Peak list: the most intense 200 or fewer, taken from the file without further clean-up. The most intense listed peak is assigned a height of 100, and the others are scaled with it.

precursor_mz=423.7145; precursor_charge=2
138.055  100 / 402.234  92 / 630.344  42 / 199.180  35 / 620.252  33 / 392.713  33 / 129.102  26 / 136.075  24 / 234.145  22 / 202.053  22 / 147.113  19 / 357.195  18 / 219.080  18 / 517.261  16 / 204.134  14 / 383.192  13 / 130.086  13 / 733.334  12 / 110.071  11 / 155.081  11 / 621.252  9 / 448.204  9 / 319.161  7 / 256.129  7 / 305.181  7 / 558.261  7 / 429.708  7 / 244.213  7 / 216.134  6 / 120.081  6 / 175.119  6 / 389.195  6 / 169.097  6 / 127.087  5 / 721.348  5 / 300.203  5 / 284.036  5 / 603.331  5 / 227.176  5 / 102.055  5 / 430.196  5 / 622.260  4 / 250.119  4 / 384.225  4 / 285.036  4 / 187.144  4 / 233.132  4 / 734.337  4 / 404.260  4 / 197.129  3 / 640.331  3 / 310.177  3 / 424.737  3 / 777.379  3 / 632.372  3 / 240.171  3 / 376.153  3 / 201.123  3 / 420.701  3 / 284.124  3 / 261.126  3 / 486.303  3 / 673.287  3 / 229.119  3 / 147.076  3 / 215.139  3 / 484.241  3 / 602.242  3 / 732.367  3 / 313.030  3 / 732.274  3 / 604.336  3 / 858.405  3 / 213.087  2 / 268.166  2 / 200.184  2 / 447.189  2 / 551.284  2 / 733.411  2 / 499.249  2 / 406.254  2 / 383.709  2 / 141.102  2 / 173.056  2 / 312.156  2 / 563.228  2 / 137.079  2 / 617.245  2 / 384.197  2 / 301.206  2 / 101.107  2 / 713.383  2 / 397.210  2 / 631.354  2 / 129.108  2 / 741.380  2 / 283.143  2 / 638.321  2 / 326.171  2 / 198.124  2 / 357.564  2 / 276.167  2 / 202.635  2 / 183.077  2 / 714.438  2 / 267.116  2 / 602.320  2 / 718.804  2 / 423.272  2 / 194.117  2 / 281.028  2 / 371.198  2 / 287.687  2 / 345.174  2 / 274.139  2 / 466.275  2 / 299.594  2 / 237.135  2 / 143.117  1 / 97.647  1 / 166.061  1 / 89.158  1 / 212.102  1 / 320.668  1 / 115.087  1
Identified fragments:
mz,ion
147.113,y1 +K
204.134,y2 +G
319.161,y3 +N[Deamidated]
448.204,y4 +E
563.228,y5 +D
620.252,y6 +G
733.334,y7 +I
227.176,b2 +II
129.102,y1-H2O
130.086,y1-NH3
430.196,y4-H2O
602.242,y6-H2O
199.180,a2
101.107,immonium K
102.055,immonium E
200.184,a2 iso1
621.252,y6 iso1
622.260,y6 iso2
734.337,y7 iso1
Assignment: IIGDEN[Deamidated]GK
Reliability: 0.99
PTMs: deamidation on N6
Share of listed intensity explained: 23%
Measured neutral mass: 845.414 Da

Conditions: Taxonomy: Entamoeba histolytica HM-1:IMSS. Conditions of this sample: strain: HM-1:IMSS; material: trophozoites; genotype: HA-EhRacM overexpression; treatment: DSP crosslinking; medium: BIS medium; extract: anti-HA co-immunoprecipitation eluate. The peptides come from proteins digested with trypsin. Measured on Orbitrap Fusion Lumos.